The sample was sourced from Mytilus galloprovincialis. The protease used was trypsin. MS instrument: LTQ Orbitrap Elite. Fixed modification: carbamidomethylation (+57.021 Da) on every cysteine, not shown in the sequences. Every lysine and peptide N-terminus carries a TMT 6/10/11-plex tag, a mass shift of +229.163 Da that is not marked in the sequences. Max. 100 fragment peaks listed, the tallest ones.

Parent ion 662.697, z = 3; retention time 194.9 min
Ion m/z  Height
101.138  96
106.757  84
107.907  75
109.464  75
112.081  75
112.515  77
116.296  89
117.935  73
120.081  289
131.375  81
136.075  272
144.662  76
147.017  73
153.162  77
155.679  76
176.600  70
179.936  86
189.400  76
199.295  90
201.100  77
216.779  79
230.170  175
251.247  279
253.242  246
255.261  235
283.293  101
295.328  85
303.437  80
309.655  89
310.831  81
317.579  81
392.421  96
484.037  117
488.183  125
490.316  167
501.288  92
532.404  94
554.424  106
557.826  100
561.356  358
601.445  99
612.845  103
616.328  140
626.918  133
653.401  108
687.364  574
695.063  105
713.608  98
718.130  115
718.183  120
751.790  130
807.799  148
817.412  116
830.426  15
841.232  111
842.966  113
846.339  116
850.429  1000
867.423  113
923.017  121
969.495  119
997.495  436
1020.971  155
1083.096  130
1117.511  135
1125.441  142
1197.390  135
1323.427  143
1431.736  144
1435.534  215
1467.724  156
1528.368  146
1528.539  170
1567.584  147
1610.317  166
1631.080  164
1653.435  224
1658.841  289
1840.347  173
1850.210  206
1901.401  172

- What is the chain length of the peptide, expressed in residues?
  Peptide length = 13 residues.

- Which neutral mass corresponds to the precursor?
  Evaluating 3 × (m/z − 1.00728) gives 1985.069 Da.

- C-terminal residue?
  K (lysine).

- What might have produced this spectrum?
  1) AWEAYFVETVANK (0.99)

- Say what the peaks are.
  - 490.316: y2
- 561.356: y3
- 616.328: b3
- 687.364: b4
- 850.429: b5
- 997.495: b6
- 969.495: a6
- 120.081: F immonium
- 136.075: Y immonium
- 230.170: intact tag

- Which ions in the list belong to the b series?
  b3, b4, b5 and b6.